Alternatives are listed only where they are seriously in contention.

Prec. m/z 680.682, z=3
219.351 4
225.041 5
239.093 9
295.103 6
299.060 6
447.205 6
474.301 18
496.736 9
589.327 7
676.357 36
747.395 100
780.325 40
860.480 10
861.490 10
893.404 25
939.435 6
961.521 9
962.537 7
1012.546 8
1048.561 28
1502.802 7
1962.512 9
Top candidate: FM[+15.9949]DDIAALVSTIASDIVSR
How sure: 0.99
PTMs: oxidation on M2
Chemical formula: C88H146N22O31S
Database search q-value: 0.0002
Species: Homo sapiens
Measured neutral mass: 2039.024 Da
Annotated peaks: 474.301 -> y4; 589.327 -> y5; 676.357 -> y6; 747.395 -> y7; 780.325 -> b7; 860.480 -> y8; 861.490 -> y8 iso1; 893.404 -> b8; 961.521 -> y9; 1048.561 -> y10

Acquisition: The material is from Homo sapiens. Peptides were generated by digestion with trypsin. Instrument of acquisition: Q Exactive. These are deconvoluted peaks, so an ion of higher charge, the precursor included, can appear at its 1+ m/z.